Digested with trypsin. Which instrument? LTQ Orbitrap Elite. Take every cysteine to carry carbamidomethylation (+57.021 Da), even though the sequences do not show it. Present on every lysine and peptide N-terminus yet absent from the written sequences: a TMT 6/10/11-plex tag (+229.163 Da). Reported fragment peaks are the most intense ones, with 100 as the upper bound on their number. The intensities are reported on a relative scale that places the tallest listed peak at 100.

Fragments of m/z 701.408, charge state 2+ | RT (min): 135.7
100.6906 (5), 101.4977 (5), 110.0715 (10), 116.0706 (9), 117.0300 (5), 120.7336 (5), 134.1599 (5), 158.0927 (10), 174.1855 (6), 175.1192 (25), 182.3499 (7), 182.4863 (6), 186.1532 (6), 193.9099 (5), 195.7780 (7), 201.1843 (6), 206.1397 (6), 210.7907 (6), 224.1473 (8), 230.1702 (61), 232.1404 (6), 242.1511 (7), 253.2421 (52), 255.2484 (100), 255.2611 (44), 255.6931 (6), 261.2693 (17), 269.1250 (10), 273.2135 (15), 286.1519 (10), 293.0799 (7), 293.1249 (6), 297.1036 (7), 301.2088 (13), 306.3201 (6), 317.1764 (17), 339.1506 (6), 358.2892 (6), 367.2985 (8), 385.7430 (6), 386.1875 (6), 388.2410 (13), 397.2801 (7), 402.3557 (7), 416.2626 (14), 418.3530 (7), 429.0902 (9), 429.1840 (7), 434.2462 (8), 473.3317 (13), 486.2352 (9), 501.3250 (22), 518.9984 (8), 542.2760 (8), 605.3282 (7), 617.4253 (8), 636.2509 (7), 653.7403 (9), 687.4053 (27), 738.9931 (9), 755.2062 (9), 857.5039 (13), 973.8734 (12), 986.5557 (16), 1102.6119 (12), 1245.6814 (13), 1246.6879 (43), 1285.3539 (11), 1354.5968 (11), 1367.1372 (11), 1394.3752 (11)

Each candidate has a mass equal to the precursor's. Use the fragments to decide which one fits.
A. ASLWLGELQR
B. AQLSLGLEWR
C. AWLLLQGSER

Choose A, ASLWLGELQR. b and y ion matches: 8 for A, 2 for B and 2 for C.

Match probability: 99%
Assigned peaks:
158.0927: y1-NH3
175.1192: y1
230.1702: intact tag
273.2135: a1
286.1519: y2-NH3
301.2088: b1
388.2410: b2
416.2626: y3
473.3317: a3
486.2352: int WLGE
501.3250: b3
687.4053: b4
857.5039: b6
986.5557: b7